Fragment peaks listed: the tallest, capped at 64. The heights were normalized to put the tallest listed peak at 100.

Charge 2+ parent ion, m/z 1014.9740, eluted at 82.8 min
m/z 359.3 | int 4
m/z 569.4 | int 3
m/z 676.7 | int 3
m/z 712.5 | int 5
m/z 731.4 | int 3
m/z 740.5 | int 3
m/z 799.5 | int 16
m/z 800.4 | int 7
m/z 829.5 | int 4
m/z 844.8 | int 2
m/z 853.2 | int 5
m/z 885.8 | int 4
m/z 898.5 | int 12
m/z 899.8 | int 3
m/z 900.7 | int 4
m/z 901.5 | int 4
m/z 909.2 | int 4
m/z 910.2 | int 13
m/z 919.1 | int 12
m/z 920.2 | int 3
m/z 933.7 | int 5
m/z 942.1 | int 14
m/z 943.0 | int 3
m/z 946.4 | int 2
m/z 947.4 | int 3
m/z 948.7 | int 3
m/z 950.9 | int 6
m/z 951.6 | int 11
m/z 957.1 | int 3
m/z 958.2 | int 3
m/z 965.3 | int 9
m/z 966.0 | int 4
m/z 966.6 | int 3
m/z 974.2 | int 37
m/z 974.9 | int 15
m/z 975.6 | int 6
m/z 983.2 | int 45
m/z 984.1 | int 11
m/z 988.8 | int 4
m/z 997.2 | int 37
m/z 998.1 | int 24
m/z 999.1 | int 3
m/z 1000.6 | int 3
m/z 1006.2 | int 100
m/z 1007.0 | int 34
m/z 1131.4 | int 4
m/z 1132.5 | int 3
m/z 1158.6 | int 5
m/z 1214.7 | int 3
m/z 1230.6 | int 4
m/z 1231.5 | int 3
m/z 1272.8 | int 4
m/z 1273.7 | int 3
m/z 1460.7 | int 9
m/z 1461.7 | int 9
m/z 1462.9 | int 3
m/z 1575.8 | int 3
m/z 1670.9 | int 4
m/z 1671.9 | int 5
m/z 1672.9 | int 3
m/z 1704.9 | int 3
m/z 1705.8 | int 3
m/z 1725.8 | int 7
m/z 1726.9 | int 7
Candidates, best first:
* NPIEDGMNFIVSHTDSPR - 0.99
Modified residues: none; Formula: C86H133N25O30S; Monoisotopic mass: 2027.9371 Da; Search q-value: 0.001
Ions assigned: y3 359.3, b5 569.4, y6 712.5, b7-NH3 740.5, y7 799.5, y7 isotope 800.4, y8 898.5, b17-H2O++ 919.1, y17++ 958.2, b9-H2O 1000.6, p-H2O++ 1006.2, y10 1158.6, b11 1230.6, b11 isotope 1231.5, y11 1272.8, y11 isotope 1273.7, y13 1460.7, y13 isotope 1461.7, y14 1575.8, b15 1670.9, b15 isotope 1671.9, y15 1704.9, y15 isotope 1705.8

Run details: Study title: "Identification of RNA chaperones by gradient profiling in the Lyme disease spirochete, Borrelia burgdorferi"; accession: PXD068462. Source species: Borreliella burgdorferi. Conditions of this sample: run type: fraction series; strain: B31-5A4; material: cell lysate; medium: BSK-II medium; extract: glycerol gradient 10-40% fraction; fraction: fraction 7. The protease here was trypsin. Fragmentation was carried out by CID, with LTQ Orbitrap Velos as the instrument. Fragment m/z values are accurate only to about 0.5.